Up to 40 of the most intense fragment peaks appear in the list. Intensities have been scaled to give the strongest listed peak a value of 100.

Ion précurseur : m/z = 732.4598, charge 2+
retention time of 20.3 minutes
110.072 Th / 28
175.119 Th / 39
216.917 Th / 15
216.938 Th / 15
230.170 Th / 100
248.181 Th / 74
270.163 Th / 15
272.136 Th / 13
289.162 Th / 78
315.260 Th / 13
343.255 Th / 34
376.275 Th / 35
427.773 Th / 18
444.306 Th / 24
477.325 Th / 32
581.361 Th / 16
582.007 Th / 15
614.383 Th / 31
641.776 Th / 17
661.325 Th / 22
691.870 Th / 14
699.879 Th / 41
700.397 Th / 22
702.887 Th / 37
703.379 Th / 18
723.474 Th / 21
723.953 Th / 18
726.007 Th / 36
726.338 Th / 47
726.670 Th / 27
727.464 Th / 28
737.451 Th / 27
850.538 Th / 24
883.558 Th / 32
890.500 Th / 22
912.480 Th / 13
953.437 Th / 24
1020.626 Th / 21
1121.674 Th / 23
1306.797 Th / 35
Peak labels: 110.072 is imm. H; 230.170 is intact tag; 315.260 is a1; 343.255 is b1; 376.275 is y1; 444.306 is b2; 477.325 is y2; 581.361 is b3; 614.383 is y3; 723.953 is prec-NH3^2+; 727.464 is y4; 737.451 is b5; 850.538 is b6; 883.558 is y6; 1020.626 is y7; 1121.674 is y8
First choice: (tmt)-LTHGVLHTK(tmt)
Reliability: 99%
Lower-ranked matches: none in contention
Calculated monoisotopic mass: 1462.9026 Da; Precursor error: +1.7 ppm; Matched intensity: 42%; From protein: 5'-3' exonuclease PLD3 (Pld3, Q5FVH2); Protein positions: 193-201; Taxon: Rattus norvegicus

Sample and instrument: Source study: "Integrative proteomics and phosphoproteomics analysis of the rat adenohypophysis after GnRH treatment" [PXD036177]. The sample material stems from Rattus norvegicus. Sample conditions: material: adenohypophysis; multiplexed conditions: negative control and GnRH (gonadorelin) treated. Peptides were produced with trypsin as the protease. Fragmentation was carried out by HCD, with Q Exactive HF as the instrument.